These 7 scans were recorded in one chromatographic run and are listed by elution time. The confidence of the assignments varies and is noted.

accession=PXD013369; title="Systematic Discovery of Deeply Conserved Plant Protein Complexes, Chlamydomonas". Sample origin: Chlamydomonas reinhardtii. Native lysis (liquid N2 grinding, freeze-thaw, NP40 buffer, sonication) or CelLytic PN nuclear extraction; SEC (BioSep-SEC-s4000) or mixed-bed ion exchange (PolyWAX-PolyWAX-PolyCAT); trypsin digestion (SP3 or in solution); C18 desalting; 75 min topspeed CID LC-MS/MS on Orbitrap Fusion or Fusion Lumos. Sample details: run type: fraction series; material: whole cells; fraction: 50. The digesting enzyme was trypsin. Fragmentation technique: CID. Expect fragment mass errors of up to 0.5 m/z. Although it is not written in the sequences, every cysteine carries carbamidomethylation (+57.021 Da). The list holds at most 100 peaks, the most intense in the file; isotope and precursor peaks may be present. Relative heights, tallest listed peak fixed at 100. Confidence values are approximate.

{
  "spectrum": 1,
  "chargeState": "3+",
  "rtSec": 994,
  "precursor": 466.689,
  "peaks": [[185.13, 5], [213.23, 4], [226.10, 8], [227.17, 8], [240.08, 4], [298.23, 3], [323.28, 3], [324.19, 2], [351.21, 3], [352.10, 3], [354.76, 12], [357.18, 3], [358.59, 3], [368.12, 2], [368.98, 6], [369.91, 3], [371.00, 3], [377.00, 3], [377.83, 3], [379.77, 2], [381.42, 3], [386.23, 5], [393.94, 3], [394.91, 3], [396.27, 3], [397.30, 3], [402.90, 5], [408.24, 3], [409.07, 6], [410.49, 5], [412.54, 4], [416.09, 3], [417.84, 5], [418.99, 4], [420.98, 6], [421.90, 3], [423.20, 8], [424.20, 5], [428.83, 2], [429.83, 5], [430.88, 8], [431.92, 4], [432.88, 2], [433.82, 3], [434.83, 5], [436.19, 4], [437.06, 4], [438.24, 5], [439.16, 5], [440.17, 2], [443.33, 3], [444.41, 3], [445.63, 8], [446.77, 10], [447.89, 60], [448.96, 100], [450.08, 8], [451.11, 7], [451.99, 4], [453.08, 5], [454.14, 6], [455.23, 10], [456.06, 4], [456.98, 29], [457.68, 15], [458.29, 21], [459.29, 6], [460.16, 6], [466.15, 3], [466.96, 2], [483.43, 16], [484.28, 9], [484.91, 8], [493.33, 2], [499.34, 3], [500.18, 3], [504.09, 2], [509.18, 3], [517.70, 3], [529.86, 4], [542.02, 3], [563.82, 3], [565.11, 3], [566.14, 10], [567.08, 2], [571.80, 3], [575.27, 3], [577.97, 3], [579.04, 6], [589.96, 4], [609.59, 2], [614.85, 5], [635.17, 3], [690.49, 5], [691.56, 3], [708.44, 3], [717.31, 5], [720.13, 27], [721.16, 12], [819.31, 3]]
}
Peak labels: -
Best hit: not identified
Measured neutral mass: 1397.045 Da

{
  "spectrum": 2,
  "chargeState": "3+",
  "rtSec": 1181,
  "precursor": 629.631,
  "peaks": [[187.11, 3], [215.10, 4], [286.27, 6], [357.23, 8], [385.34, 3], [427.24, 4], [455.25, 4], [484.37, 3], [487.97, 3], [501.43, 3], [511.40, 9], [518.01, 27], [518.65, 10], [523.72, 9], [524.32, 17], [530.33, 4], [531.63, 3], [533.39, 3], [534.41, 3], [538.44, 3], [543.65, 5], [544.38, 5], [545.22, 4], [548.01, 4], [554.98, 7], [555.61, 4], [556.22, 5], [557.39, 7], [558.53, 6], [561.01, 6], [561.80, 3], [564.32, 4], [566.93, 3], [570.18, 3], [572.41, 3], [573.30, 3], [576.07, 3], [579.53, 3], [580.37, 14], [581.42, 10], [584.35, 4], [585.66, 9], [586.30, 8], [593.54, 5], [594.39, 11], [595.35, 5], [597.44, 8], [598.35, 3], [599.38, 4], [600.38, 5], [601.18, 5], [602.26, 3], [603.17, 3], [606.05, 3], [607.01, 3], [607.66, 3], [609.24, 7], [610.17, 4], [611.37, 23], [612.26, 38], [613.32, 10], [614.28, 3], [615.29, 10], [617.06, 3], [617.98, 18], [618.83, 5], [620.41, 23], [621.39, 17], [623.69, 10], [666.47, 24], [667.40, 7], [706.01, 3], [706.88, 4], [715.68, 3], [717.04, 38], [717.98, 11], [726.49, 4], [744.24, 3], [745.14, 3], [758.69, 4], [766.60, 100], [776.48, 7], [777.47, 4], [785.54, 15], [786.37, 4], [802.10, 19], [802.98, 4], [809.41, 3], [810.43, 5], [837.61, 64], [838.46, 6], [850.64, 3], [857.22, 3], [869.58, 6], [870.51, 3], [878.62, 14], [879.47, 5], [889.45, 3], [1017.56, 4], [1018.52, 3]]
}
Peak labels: -
Best hit: none found
Measured neutral mass: 1885.871 Da

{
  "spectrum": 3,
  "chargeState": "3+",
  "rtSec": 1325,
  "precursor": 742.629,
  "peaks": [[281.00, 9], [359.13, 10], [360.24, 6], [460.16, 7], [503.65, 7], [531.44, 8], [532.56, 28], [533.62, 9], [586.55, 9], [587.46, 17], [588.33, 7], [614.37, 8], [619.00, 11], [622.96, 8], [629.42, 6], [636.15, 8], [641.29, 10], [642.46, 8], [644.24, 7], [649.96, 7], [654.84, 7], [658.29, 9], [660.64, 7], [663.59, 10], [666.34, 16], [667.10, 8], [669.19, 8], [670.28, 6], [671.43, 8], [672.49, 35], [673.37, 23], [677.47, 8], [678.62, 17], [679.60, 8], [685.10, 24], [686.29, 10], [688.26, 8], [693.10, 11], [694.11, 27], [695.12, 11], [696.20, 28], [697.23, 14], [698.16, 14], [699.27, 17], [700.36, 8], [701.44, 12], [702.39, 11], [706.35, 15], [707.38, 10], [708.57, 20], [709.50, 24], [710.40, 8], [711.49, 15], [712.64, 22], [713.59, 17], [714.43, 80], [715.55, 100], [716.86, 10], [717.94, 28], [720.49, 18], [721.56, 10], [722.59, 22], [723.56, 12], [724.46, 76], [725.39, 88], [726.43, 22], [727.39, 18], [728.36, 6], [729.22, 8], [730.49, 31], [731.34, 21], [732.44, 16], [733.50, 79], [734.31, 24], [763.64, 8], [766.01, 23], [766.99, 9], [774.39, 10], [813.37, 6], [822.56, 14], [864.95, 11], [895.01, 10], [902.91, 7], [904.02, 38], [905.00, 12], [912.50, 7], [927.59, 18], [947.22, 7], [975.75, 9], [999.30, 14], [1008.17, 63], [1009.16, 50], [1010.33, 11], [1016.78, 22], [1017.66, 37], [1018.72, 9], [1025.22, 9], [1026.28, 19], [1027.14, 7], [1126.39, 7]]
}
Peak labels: -
Best hit: unassigned
Measured neutral mass: 2224.865 Da

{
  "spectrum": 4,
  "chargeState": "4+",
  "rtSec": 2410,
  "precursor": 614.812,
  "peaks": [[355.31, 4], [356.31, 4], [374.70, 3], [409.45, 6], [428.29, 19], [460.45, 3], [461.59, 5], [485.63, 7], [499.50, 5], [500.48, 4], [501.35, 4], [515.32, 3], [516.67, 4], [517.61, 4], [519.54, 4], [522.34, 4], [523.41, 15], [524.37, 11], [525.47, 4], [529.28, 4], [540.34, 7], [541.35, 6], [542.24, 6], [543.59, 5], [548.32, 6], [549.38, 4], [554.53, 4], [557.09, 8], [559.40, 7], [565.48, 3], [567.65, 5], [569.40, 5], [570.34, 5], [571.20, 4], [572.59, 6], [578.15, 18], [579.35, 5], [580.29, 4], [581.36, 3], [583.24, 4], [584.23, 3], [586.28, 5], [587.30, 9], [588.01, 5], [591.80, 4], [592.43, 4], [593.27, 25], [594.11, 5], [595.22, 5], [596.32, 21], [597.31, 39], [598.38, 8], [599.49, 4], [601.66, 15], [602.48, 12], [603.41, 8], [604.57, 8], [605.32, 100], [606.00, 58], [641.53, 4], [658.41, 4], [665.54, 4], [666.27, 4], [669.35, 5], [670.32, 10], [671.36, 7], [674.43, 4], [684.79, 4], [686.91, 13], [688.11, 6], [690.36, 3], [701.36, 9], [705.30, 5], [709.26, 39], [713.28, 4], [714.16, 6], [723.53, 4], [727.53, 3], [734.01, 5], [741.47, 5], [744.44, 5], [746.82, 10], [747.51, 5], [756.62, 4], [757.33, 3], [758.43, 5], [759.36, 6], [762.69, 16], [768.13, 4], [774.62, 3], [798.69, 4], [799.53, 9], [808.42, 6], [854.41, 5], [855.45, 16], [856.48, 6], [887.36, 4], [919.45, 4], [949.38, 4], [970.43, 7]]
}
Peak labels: -
Best hit: unidentified
Measured neutral mass: 2455.219 Da

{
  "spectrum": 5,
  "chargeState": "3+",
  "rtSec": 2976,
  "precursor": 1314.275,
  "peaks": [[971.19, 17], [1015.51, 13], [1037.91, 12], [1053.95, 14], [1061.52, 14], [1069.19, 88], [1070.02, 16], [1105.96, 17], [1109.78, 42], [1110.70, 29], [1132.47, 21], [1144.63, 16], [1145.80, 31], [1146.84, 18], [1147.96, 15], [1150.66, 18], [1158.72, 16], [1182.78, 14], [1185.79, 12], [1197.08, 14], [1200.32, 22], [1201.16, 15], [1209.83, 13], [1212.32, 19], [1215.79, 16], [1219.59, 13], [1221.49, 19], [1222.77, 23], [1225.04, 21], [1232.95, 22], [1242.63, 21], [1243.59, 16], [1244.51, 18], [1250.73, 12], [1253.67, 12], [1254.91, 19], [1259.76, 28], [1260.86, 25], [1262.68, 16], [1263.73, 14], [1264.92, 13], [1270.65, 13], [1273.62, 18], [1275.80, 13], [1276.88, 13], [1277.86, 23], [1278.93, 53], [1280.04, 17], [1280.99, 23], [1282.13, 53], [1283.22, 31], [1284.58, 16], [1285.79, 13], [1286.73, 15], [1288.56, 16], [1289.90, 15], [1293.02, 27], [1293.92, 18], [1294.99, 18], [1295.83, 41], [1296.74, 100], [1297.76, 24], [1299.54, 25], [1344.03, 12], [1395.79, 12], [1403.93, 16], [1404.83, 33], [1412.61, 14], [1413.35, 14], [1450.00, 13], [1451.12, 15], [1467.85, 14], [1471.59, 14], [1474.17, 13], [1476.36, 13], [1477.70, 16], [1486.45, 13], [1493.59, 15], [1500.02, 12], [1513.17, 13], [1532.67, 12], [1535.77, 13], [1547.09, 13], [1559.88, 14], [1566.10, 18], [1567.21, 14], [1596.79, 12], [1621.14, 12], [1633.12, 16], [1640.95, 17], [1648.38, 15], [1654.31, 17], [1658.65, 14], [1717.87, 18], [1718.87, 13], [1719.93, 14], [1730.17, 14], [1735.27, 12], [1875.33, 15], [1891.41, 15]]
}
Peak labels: -
Best hit: no confident match
Measured neutral mass: 3939.803 Da

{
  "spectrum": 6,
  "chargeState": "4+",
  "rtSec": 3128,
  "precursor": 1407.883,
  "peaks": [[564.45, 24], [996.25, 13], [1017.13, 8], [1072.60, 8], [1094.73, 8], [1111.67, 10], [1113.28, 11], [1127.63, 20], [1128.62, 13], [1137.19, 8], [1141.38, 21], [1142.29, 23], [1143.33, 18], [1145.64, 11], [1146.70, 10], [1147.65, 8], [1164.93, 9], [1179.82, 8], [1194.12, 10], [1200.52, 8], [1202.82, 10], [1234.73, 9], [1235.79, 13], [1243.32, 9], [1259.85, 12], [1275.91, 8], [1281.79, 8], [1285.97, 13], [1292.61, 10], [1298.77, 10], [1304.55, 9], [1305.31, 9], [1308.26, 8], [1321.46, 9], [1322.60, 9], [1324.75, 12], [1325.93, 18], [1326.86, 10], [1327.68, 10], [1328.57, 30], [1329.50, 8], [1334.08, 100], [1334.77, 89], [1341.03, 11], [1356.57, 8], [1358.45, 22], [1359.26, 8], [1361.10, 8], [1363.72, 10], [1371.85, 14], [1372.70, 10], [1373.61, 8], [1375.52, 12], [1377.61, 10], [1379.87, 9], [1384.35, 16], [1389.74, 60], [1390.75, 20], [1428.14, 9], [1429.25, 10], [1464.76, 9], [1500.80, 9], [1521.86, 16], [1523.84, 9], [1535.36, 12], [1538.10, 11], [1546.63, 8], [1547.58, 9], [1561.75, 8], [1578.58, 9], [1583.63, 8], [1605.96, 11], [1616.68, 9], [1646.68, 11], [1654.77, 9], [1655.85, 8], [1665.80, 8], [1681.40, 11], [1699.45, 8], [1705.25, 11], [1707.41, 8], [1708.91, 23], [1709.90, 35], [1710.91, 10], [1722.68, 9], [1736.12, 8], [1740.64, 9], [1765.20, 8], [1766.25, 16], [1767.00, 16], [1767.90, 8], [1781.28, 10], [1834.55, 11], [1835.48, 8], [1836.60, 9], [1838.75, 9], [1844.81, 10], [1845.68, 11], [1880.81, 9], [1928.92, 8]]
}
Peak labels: -
Best hit: no confident match
Measured neutral mass: 5627.503 Da

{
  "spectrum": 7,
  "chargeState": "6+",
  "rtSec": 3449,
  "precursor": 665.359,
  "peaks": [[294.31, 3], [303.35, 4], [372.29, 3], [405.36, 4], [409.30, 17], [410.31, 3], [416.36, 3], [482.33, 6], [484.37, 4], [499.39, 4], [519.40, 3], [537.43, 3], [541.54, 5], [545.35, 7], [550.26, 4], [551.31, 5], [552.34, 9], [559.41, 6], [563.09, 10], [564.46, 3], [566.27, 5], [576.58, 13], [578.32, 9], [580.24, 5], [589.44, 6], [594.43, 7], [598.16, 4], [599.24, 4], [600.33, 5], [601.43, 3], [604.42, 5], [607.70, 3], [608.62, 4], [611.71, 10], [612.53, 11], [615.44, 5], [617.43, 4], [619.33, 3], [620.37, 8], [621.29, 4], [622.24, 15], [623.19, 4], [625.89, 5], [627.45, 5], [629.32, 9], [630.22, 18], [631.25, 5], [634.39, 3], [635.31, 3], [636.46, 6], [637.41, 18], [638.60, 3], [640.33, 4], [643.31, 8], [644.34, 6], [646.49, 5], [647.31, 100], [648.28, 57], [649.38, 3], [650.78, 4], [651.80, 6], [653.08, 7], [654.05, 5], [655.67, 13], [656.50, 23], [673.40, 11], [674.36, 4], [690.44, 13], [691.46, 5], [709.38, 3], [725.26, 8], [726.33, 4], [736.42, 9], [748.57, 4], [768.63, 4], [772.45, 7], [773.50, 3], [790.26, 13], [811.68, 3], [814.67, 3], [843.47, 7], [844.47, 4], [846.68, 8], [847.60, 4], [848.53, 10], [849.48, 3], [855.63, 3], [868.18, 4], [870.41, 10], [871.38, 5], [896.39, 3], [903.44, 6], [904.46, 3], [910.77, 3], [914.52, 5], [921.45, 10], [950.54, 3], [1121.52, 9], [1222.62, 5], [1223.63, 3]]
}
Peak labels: -
Best hit: no reliable match
Measured neutral mass: 3986.110 Da